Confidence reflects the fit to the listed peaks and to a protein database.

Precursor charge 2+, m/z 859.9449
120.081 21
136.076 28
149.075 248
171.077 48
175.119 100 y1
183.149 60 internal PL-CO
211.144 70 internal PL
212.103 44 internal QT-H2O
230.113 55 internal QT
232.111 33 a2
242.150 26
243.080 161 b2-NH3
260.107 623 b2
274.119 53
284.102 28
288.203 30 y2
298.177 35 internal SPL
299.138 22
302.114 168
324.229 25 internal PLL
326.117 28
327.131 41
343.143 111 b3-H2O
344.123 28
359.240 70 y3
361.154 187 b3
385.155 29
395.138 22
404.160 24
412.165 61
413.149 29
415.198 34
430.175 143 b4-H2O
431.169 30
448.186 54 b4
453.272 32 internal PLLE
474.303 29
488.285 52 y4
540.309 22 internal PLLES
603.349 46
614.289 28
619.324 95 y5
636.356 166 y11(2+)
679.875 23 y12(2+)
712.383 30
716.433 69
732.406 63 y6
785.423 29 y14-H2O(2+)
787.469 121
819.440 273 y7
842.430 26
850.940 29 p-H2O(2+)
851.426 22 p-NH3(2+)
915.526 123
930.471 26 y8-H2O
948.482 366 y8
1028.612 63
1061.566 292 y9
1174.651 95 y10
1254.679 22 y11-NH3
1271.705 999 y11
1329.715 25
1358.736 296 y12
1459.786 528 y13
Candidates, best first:
* MQTSPLLESLMEALR, probability 99%
Mods: none | Chemical formula: C73H127N19O24S2 | Calculated mass: 1717.8743 Da | Cleavages seen: 13 of 14 | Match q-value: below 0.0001 | Taxon: Photorhabdus laumondii | Neutral mass: 1717.875 Da

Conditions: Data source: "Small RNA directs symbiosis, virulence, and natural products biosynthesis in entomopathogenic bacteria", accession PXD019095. Origin (species): Photorhabdus laumondii. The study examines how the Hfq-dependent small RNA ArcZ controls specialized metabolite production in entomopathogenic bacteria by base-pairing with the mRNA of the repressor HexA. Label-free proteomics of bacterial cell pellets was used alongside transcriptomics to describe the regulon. Enzymatic digestion was performed using trypsin. Spectra from Q Exactive.